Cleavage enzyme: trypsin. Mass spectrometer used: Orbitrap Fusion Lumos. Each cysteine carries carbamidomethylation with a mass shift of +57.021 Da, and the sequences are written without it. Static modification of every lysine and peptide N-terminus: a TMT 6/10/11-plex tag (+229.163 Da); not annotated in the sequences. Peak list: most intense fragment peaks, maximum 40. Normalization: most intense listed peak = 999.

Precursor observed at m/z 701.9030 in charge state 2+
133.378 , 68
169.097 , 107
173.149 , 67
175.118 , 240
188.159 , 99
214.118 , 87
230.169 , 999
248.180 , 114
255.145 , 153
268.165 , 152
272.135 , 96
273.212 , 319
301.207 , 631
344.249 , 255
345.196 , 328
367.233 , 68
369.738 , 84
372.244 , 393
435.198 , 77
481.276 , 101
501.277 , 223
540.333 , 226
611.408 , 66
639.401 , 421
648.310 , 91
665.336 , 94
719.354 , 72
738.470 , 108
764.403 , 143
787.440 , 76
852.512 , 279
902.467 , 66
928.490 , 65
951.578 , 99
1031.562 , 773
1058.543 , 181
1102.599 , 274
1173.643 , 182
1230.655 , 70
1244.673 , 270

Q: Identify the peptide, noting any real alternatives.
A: AAPAVVNVYNR
Estimated confidence: almost certain

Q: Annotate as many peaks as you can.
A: {"175.118": "y1", "665.336": "y5", "764.403": "y6", "1031.562": "y9", "1102.599": "y10", "301.207": "b1", "372.244": "b2", "540.333": "b4", "639.401": "b5", "738.470": "b6", "852.512": "b7", "951.578": "b8", "272.135": "y2-NH3", "435.198": "y3-NH3", "648.310": "y5-NH3", "273.212": "a1", "344.249": "a2", "611.408": "a5", "169.097": "internal AP", "214.118": "internal VN", "268.165": "internal PAV", "367.233": "internal PAVV", "481.276": "internal PAVVN", "230.169": "tag ion"}